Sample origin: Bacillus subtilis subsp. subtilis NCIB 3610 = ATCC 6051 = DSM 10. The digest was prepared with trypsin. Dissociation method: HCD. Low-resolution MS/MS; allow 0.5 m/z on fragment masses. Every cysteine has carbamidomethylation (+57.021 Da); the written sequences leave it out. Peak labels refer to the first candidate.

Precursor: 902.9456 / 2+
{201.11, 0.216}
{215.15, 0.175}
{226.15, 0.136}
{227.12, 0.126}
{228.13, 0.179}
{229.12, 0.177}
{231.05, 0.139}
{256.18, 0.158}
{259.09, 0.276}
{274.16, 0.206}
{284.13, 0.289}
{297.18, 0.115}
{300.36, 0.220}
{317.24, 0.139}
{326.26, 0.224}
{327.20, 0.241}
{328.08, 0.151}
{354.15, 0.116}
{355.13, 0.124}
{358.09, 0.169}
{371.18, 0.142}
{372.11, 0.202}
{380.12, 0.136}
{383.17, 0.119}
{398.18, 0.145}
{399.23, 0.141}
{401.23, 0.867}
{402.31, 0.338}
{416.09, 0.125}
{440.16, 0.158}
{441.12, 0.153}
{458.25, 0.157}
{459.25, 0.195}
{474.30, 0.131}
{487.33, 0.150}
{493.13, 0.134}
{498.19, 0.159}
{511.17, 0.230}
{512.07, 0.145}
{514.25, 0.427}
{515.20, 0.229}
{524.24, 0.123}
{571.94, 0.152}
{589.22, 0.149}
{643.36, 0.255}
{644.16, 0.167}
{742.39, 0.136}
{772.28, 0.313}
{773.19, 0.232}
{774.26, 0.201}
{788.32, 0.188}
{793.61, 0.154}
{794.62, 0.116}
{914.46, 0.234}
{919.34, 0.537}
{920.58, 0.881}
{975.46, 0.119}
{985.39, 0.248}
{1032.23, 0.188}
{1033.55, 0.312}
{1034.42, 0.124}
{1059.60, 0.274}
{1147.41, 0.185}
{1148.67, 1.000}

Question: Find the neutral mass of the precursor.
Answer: In daltons, 1803.877, from (m/z − 1.00728) × 2.

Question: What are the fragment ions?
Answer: y(3) at 401.23 | y(4) at 514.25 | y(5) at 643.36 | y(6) at 772.28 | y(7) at 919.34 | y(9) at 1147.41 | b(3) at 371.18 | b(4) at 458.25 | b(9) at 1033.55 | y(3)-H2O at 383.17 | b(4)-H2O at 440.16 | b(5)-H2O at 511.17 | b(9) M+1 at 1034.42

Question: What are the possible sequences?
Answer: AIWSAEDIFEELPER - 99%

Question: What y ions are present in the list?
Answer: y3, y4, y5, y6, y7 and y9.